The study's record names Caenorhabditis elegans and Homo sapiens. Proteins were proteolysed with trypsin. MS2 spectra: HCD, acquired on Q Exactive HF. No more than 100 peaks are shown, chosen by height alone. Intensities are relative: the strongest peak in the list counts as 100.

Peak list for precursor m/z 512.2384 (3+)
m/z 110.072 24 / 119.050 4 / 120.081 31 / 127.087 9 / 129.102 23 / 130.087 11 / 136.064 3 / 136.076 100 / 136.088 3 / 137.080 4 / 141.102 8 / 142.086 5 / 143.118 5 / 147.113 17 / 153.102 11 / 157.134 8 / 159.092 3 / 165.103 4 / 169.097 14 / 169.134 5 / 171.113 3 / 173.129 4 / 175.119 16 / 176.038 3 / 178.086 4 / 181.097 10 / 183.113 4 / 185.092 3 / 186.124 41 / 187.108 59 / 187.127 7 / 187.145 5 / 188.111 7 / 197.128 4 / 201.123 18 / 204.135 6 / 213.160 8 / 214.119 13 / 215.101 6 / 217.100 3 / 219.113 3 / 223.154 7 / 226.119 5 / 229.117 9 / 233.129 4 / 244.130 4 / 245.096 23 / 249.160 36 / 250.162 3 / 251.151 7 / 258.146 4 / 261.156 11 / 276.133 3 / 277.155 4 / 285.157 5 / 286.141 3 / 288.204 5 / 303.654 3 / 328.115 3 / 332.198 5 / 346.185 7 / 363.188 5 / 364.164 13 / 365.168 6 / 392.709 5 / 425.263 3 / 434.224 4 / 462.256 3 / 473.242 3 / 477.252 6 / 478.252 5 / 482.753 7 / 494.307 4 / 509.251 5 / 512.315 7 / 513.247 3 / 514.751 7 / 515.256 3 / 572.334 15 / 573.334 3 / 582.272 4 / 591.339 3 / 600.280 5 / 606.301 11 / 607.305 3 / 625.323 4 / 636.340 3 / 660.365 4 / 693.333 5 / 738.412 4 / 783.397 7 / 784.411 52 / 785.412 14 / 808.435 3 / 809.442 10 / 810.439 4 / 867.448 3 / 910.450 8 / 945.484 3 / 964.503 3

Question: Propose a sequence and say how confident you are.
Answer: YLDDPM[Oxidation]PDFHLR (0.99)

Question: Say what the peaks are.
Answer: 136.076 imm Y, 784.411 y6+, 249.160 a2+, 120.081 imm F, 110.072 imm H, 175.119 y1+, 572.334 y4+, 785.412 y6+ 13C, 514.751 y8++, 482.753 y8-CH4SO++, 288.204 y2+, 392.709 y6++, 277.155 b2+, 137.080 imm Y 13C, 250.162 a2+ 13C, 573.334 y4+ 13C, 513.247 int(DFHL), 515.256 y8++ 13C, 425.263 y3+, 328.115 int(DDP), 867.448 y7-CH4SO+, 964.503 y8-CH4SO+

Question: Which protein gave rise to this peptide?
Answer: Anion exchange protein (abts-1, B3WFV9, Caenorhabditis elegans), residues 1053 to 1064; it is shared, with other genes numbering 1.

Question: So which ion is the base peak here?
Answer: m/z 136.076 is labelled imm Y, which refers to the immonium ion of tyrosine.